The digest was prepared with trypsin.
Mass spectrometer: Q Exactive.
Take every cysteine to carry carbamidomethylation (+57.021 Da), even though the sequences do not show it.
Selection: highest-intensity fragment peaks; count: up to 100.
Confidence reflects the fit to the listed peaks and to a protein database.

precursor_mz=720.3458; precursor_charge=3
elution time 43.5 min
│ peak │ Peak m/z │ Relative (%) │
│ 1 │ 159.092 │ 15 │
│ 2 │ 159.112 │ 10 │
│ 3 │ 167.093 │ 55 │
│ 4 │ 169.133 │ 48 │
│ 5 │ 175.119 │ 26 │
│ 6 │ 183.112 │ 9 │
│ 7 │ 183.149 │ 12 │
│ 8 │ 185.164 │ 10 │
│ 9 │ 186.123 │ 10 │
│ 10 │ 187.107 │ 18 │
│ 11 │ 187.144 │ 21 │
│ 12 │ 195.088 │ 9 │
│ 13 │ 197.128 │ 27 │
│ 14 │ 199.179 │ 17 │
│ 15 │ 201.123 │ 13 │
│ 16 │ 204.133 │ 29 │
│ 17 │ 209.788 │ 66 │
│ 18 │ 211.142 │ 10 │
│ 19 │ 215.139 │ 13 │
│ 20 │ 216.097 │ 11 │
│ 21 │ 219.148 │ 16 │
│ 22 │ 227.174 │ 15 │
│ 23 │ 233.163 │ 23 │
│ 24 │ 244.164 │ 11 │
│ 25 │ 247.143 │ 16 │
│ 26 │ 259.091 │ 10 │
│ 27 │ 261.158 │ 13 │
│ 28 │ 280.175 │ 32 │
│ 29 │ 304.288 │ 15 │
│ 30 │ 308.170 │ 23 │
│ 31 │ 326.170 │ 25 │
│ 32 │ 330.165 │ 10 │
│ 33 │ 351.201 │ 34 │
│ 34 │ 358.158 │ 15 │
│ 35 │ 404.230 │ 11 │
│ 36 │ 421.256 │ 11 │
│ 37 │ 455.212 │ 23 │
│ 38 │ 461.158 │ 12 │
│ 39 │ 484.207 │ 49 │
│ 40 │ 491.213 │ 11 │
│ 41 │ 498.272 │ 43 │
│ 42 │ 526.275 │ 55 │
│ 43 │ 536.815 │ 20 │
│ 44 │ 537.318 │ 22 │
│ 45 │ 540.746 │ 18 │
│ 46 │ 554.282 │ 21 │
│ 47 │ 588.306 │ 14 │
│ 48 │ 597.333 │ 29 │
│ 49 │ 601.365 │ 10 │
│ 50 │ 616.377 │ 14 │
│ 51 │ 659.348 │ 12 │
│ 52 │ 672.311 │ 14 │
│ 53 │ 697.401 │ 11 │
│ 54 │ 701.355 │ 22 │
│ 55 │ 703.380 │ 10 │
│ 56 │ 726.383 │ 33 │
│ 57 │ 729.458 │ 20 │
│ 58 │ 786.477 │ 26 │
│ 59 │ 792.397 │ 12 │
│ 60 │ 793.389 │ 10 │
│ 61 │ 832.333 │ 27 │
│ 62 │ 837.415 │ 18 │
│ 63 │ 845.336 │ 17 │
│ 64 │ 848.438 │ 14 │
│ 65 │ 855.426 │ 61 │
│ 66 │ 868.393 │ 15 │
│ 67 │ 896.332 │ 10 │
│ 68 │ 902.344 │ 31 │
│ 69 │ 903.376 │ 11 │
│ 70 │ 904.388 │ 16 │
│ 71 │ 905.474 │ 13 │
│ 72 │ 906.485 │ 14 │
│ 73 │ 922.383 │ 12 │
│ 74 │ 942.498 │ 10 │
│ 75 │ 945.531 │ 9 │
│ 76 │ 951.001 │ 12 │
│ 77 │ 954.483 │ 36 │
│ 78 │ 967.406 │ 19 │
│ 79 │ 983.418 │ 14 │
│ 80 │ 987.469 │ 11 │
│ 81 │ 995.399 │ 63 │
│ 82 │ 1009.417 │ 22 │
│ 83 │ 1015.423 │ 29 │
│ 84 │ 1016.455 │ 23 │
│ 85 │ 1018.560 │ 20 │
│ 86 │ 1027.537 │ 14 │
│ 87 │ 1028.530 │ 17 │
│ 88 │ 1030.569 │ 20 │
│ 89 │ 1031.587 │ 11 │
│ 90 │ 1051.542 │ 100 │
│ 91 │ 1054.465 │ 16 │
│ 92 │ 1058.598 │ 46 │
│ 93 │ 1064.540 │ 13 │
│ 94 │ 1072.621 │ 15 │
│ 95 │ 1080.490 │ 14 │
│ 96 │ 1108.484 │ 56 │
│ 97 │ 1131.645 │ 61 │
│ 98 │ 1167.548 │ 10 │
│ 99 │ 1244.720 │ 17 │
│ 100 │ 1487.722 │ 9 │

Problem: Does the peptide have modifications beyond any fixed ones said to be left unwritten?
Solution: Negative.

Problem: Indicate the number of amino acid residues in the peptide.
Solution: 18 residues in total.

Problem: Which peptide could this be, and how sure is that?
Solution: VSNAYHCYLPVEEVFFGK
Conf.: very strong, 99%
Other contenders: none close

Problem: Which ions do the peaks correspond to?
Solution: a2 (159.112); y2-H2O (186.123); b2 (187.107); y2 (204.133); int(PVE) (326.170); y3 (351.201); int(VEE) (358.158); int(PVEE) (455.212); int(YHC) (461.158); y4 (498.272); y9²⁺ (526.275); int(PVEEV) (554.282); y5 (597.333); b6 (672.311); y6 (726.383); b7 (832.333); y7-H2O (837.415); y7 (855.426); y8 (954.483); a8 (967.406); b8 (995.399); y9 (1051.542); a9 (1080.490); b9 (1108.484); y12 (1487.722)

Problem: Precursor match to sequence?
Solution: The theoretical m/z is 720.3471, which gives an error of -1.8 ppm.

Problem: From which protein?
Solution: Rhoptry kinase family protein ROP40 (Incomplete catalytic triad) (TGGT1_291960, S7UNX9), residues 289 to 306.

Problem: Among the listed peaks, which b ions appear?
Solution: b2, b6, b7, b8 and b9.